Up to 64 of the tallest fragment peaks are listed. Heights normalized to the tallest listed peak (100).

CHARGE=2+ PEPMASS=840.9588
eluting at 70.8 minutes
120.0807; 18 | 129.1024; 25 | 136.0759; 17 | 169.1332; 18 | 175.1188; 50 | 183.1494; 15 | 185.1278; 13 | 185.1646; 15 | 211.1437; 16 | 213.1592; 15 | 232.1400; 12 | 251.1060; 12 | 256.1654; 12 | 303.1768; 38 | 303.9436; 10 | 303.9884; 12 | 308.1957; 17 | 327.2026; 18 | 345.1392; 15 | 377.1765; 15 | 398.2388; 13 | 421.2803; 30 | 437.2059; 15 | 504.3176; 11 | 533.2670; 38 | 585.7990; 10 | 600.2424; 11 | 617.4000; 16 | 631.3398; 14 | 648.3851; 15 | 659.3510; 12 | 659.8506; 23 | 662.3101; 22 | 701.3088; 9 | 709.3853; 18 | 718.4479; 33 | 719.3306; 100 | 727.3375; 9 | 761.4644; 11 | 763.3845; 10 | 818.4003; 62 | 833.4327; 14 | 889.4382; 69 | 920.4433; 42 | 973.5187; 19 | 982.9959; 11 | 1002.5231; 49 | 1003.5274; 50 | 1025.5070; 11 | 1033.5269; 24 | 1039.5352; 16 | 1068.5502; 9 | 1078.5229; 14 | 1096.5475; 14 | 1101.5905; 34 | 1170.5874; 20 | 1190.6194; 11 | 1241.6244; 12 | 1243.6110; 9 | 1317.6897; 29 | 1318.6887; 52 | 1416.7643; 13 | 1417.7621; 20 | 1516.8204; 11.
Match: LAAALAHISGATSVDQR, confident, 99%
Modified residues: none
Precursor mass error: +4.5 ppm
Organism: Homo sapiens
Observed mass: 1679.903 Da
Residues whose order the peaks leave open: L1-A2, S9-D15
Fragment ions: 175.1188 (y1), 185.1278 (b2), 256.1654 (b3), 303.1768 (y2), 327.2026 (b4), 585.7990 (y11++), 648.3851 (b7), 761.4644 (b8), 920.4433 (y9), 1033.5269 (y10), 1170.5874 (y11), 1241.6244 (y12)

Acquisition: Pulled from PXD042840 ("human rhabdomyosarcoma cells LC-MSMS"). Organism of origin: Homo sapiens. Experimental condition: strain: RD cell line; EV-A71 strain H; material: cells; medium: DMEM with 2% FBS; treatment: EV-A71 infection + vehicle (PBS); dose: MOI 0.01; time: 24 h. The proteins were cleaved with trypsin. Tandem mass spectra were obtained on Q Exactive HF by means of HCD fragmentation.